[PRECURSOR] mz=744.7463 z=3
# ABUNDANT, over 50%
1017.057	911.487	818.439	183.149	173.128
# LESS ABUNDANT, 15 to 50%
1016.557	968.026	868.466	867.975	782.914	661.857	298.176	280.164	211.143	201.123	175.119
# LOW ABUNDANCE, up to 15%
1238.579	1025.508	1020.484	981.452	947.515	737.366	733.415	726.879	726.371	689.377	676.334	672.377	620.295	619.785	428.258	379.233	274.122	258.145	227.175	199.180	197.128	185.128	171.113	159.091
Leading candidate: TVPLSVALEYVGTILEESRR (firm)
PTMs: none
Formula: C99H166N26O32
Theoretical neutral mass: 2231.2161 Da
Mass error: +0.4 ppm
Explained intensity: 84%
Cleavages seen: 10 of 19
Organism: Phaeodactylum tricornutum
Precursor neutral mass: 2231.217 Da
Order taken from the database: T1-V2, Y10-L15, E16-R19
Peak labels: y1 (175.12) | y5 (676.33) | y11 2+ (661.86) | y12 2+ (726.37) | y13 2+ (782.91) | y14 2+ (818.44) | y15 2+ (867.98) | y16 2+ (911.49) | y17 2+ (968.03) | y18 2+ (1016.56) | b2 (201.12) | b3 (298.18) | b3-H2O (280.16) | a2 (173.13) | int(VA) (171.11) | int(PL-CO) (183.15) | int(AL) (185.13) | int(VP) (197.13) | int(IL-CO) (199.18) | int(PL) (211.14) | int(IL) (227.18) | int(SVA) (258.15) | y12 2+ M+1 (726.88) | y18 2+ M+1 (1017.06)

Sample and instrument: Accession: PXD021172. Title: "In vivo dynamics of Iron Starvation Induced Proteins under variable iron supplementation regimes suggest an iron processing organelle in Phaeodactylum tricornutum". Sample species: Phaeodactylum tricornutum. Recorded for this sample: material: cells. Proteolytic enzyme: trypsin. Instrument: Q Exactive Plus.